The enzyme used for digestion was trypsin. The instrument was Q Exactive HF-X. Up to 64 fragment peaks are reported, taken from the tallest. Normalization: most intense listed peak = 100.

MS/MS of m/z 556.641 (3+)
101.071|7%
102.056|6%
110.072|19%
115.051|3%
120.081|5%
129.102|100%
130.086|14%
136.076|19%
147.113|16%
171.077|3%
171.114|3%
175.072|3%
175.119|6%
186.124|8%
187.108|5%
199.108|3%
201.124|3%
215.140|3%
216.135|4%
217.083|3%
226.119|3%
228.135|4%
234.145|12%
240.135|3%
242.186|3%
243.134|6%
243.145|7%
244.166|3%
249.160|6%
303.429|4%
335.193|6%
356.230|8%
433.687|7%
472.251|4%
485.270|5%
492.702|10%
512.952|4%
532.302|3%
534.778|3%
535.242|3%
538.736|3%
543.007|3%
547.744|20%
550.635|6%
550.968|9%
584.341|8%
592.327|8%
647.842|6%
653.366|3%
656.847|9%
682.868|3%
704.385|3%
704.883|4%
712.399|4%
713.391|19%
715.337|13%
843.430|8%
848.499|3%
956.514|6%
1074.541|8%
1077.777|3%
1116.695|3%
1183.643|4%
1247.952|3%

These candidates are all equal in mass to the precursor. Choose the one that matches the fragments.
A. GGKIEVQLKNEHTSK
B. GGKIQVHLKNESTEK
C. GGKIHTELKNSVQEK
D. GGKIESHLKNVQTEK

A, i.e. GGKIEVQLKNEHTSK. Matched fragment ions of the b and y series: 17 for A, 6 for B, 6 for C and 9 for D.

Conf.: 0.99
Assigned peaks: 147.11 (y1) | 234.15 (y2) | 335.19 (y3) | 472.25 (y4) | 715.34 (y6) | 843.43 (y7) | 956.51 (y8) | 1183.64 (y10) | 592.33 (y10++) | 656.85 (y11++) | 713.39 (y12++) | 115.05 (b2) | 243.15 (b3) | 356.23 (b4) | 485.27 (b5) | 584.34 (b6) | 712.40 (b7) | 129.10 (y1-H2O) | 130.09 (y1-NH3) | 216.14 (y2-H2O) | 647.84 (y11-H2O++) | 704.39 (y12-H2O++) | 704.88 (y12-NH3++) | 226.12 (b3-NH3) | 550.64 (precursor-H2O+++) | 550.97 (precursor-NH3+++) | 186.12 (int. GK) | 215.14 (int. IE-CO) | 228.14 (int. VQ) | 242.19 (int. KI) | 243.13 (int. IE) | 101.07 (immonium Q) | 102.06 (immonium E) | 110.07 (immonium H)